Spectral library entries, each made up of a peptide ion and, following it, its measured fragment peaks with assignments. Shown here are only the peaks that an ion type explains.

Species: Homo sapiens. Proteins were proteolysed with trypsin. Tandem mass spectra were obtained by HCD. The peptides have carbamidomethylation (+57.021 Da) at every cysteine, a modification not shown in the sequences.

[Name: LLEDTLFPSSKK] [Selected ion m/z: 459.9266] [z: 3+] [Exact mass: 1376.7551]
# mz, Int. (%), Annotation
120.0813, 100, imm F
129.1027, 28, y1-18
130.0868, 5, y1-17
147.1130, 9, y1
187.1446, 5, int(TL-28)
199.1808, 32, a2
215.1398, 10, int(TL)
216.1345, 9, y4-18^2
217.0822, 5, int(DT)
227.1755, 12, b2
243.1339, 7, int(LE)
328.1148, 10, int(EDT-18)
346.1253, 6, int(EDT)
358.1614, 4, int(LED)
362.2419, 7, y3
400.2201, 10, int(PSSK)
449.2737, 11, y4
546.3257, 62, y5
554.2838, 9, b5-18
572.2978, 9, b5
693.3928, 20, y6
1022.5621, 5, y9
Reliability: 99%

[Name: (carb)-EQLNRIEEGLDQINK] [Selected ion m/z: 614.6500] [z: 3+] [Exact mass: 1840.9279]
# mz, Int. (%), Annotation
129.1026, 100, y1-18
130.0869, 14, y1-17
145.0612, 31, a1
147.1131, 35, y1
173.0563, 44, b1
244.0938, 14, int(DQ)
261.1563, 33, y2
301.1152, 27, b2
374.2401, 5, y3
485.2739, 7, y4-17
617.3250, 17, y5
684.3430, 10, b5
787.4308, 14, y7
797.4283, 5, b6
916.4775, 11, y8
926.4629, 6, b7
1045.5109, 7, y9
Reliability: 99%

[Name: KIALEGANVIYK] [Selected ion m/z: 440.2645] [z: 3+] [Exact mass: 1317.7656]
# mz, Int. (%), Annotation
129.1032, 43, y1-18
130.0877, 19, y1-17
136.0768, 18, imm Y
147.1136, 37, y1
186.0888, 7, int(AN)
186.1244, 13, int(NV-28)
214.1200, 18, int(NV)
214.1939, 6, a2
292.1671, 8, y2-18
310.1776, 100, y2
313.2252, 30, b3
327.2041, 9, int(NVI)
342.1799, 9, int(GANV)
398.3162, 20, a4
423.2621, 73, y3
426.3092, 44, b4
522.3323, 24, y4
555.3578, 7, b5
584.3787, 6, a6
612.3749, 31, b6
619.3468, 10, y5-17
636.3766, 41, y5
764.4352, 23, y7
780.4343, 6, b8-17
797.4553, 17, b8
Reliability: 99%

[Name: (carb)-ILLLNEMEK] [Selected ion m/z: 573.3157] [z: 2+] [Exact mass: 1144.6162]
# mz, Int. (%), Annotation
129.1024, 100, a1
130.0860, 10, y1-17
147.1127, 15, y1
157.0972, 71, b1
199.1807, 23, int(LL-28)
227.1749, 15, int(LL)
228.1341, 7, int(LN)
244.0931, 11, int(NE)
258.1444, 9, y2-18
270.1812, 37, b2
276.1552, 7, y2
357.1770, 11, int(LNE)
375.1323, 6, int(NEM)
383.2645, 6, b3
407.1979, 13, y3
536.2365, 9, y4
650.2809, 25, y5
763.3649, 32, y6
876.4489, 28, y7
989.5292, 14, y8
Reliability: 99%